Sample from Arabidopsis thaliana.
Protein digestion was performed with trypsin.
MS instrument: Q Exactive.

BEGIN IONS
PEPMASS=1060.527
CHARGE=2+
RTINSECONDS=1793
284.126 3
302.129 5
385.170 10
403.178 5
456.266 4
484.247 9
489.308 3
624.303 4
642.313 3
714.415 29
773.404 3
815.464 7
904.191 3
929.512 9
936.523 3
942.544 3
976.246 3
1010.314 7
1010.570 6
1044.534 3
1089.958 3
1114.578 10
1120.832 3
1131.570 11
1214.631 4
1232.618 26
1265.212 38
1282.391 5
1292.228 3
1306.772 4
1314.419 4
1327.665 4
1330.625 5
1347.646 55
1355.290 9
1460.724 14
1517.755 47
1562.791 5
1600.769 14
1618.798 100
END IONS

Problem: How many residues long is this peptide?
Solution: 20 residues long.

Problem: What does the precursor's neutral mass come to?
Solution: 2119.039 Da [(m/z − 1.00728) × 2].

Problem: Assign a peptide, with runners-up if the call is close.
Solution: {"TAETVTGIDTSDNTPQQTIK": "99%"}

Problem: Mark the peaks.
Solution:
489.308: y4
714.415: y6
815.464: y7
929.512: y8
1044.534: y9
1131.570: y10
1232.618: y11
1347.646: y12
1460.724: y13
1517.755: y14
1618.798: y15
302.129: b3
403.178: b4
773.404: b8
1330.625: y12-NH3
1600.769: y15-H2O
284.126: b3-H2O
385.170: b4-H2O
484.247: b5-H2O
642.313: b7-H2O

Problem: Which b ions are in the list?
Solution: b3, b4 and b8.

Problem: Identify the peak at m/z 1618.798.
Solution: What appears at m/z 1618.798 is y15, namely the last 15 residues (TGIDTSDNTPQQTIK), charge 1+.